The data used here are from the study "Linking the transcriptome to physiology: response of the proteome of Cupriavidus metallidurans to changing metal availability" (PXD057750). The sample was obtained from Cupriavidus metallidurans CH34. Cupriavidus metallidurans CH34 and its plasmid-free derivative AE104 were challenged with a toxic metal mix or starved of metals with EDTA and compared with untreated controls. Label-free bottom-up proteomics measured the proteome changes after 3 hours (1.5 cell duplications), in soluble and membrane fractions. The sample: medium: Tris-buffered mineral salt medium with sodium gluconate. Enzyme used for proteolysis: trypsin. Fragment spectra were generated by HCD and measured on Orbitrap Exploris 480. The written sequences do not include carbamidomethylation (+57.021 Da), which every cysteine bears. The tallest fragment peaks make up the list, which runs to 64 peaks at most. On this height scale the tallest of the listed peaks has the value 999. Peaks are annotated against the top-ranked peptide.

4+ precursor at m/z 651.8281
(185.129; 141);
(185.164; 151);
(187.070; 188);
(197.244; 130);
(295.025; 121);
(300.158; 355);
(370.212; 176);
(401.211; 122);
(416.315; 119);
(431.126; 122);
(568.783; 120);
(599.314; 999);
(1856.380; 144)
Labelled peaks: 185.129 [internal AI], 187.070 [b2], 300.158 [b3], 401.211 [y3], 599.314 [y5]
Interpretation: GELGEVAIM(ox)NLADALDTYIPTPER 60%
Neutral mass: 2603.283 Da